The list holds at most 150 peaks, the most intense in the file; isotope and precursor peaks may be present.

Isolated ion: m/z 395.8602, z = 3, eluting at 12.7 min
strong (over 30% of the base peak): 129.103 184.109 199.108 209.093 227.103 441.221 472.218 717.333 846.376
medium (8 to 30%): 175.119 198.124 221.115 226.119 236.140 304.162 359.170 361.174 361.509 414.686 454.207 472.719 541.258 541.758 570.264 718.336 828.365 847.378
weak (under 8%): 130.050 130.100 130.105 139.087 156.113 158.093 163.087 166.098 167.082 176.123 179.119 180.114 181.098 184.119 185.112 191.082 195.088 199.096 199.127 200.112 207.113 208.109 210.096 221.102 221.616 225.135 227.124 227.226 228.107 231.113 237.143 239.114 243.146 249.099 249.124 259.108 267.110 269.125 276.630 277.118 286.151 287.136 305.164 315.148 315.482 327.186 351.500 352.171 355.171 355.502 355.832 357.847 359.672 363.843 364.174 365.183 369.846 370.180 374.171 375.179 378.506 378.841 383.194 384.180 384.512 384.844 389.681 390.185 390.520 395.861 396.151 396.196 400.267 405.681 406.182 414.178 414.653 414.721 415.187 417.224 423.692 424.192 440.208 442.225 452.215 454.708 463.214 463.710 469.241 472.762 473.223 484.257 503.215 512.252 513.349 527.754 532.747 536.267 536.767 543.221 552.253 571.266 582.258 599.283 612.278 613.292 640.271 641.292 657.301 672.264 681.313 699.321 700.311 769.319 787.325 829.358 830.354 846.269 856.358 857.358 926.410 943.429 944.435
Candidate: NKPEFEHER
Chance of being right: 0.99
Alternative assignments: none
Modified residues: none; Chemical formula: C51H76N16O17; Mass error: +1.1 ppm; Share of listed intensity explained: 67%; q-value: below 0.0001
Annotated peaks:
  158.093 y1-NH3
  175.119 y1
  176.123 y1 isotope
  199.108 PE-CO internal
  200.112 PE-CO internal isotope
  209.093 PE-H2O internal
  210.096 PE-H2O internal isotope
  221.115 y3++
  221.616 y3++ isotope
  225.135 b2-H2O
  226.119 b2-NH3
  227.103 PE internal
  227.124 b2-NH3 isotope
  228.107 PE internal isotope
  239.114 EH-CO internal
  243.146 b2
  249.099 EH-H2O internal
  249.124 EF-CO internal
  259.108 EF-H2O internal
  267.110 EH internal
  276.630 y4-H2O++
  277.118 EF internal
  286.151 y2-H2O
  287.136 y2-NH3
  304.162 y2
  305.164 y2 isotope
  315.148 y7+++
  315.482 y7+++ isotope
  357.847 y8+++
  359.170 y5++
  359.672 y5++ isotope
  374.171 PEF internal
  375.179 PEF internal isotope
  390.185 precursor-NH3+++
  390.520 precursor-NH3+++ isotope
  395.861 precursor+++
  396.151 EHE internal
  396.196 precursor+++ isotope
  414.178 FEH internal
  414.686 y6-H2O++
  415.187 y6-H2O++ isotope
  423.692 y6++
  424.192 y3-NH3
  441.221 y3
  442.225 y3 isotope
  452.215 b4-NH3
  463.214 y7-H2O++
  469.241 b4
  472.218 y7++
  472.719 y7++ isotope
  473.223 y7++ 2nd isotope
  503.215 PEFE internal
  527.754 y8-NH3++
  536.267 y8++
  536.767 y8++ isotope
  543.221 EFEH internal
  552.253 y4-H2O
  570.264 y4
  571.266 y4 isotope
  599.283 b5-NH3
  640.271 PEFEH internal
  699.321 y5-H2O
  700.311 y5-NH3
  717.333 y5
  718.336 y5 isotope
  769.319 PEFEHE internal
  828.365 y6-H2O
  846.376 y6
  847.378 y6 isotope
  926.410 y7-NH3
  943.429 y7
  944.435 y7 isotope

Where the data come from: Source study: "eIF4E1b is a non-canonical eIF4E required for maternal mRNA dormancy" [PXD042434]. Taxonomy: Danio rerio. For digestion, trypsin was used. Fragment ions were generated by HCD.